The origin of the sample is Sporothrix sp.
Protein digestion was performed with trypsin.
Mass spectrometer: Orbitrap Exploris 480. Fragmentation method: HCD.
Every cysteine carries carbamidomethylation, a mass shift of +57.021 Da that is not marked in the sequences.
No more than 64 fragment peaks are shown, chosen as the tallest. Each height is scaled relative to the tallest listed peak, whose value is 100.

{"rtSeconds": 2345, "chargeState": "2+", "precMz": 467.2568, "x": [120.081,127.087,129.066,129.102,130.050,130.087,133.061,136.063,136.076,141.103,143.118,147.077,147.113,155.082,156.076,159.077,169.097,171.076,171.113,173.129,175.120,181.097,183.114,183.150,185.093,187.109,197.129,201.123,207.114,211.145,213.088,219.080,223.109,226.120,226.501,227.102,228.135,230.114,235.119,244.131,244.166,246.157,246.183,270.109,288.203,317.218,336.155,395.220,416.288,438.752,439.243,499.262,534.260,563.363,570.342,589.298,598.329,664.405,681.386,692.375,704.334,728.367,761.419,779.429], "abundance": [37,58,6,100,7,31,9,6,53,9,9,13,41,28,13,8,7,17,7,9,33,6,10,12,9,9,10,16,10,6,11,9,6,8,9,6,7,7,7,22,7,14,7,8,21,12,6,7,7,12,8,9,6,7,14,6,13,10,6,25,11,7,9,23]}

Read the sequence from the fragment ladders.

The precursor at m/z 467.2568 with charge 2+ has a neutral mass of 932.499 Da.

The y-ion series, read from the C-terminus, with a start of 19.018 (water plus a proton):
y1 147.113: +128.095 = K
y2 246.183: +99.070 = V
y3 317.218: +71.035 = A
y4 416.288: +99.070 = V
y5 563.363: +147.075 = F
y6 664.405: +101.042 = T
y7 779.429: +115.024 = D
Difference between MH+ and the last y ion: 154.08 = a gap consistent with G + P

b ladder, read from the N-terminal end, beginning with a proton (1.007):
b2 155.082: +154.075 = a gap consistent with G + P
b3 270.109: +115.027 = D

Putting the steps together: {154.075}DTFVAVK. This is not a full sequence.

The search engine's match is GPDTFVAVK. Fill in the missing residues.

Gap 154.075 -> GP (154.074)
Whole peptide: calculated 932.497 Da, measured 932.499.

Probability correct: 99%
Fragment matches: Imm-F 120.081, a(2) 127.087, y(1)-H2O 129.102, y(1)-NH3 130.087, y(1) 147.113, b(2) 155.082, y(2) 246.183, b(3) 270.109, y(3) 317.218, y(4) 416.288, y(8)++ 438.752, y(5) 563.363, y(6) 664.405, y(7)-H2O 761.419, y(7) 779.429